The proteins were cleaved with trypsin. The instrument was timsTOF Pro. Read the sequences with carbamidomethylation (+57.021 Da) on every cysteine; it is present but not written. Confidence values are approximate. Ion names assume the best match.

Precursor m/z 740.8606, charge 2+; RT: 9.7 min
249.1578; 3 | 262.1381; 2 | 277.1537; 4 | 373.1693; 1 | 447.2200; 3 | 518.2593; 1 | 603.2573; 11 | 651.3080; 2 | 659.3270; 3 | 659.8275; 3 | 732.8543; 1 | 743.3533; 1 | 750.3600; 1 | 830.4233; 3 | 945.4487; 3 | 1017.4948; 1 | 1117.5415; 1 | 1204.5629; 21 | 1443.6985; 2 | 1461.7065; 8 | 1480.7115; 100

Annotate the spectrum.
262.14  y2
603.26  y5
830.42  y7
945.45  y8
1117.54  y10
1204.56  y11
659.33  y12(2+)
277.15  b2
750.36  b7
373.17  y3-18
447.22  b4-18
518.26  b5-18
249.16  a2
1480.71  precursor
659.83  y12(2+) 13C

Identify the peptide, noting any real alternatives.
{"YLSTADVKPDEDK": "almost certain, 99%"}

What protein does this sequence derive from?
Aminopeptidase 2, mitochondrial (APE2, P32454), residues 567 to 579.

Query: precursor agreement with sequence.
m/z calculated: 740.8619. Resulting error: -1.8 ppm.

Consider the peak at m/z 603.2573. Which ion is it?
That's y5 at m/z 603.2573, in other words the last 5 residues (PDEDK), charge 1+.

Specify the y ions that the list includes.
y2, y5, y7, y8, y10, y11 and y12.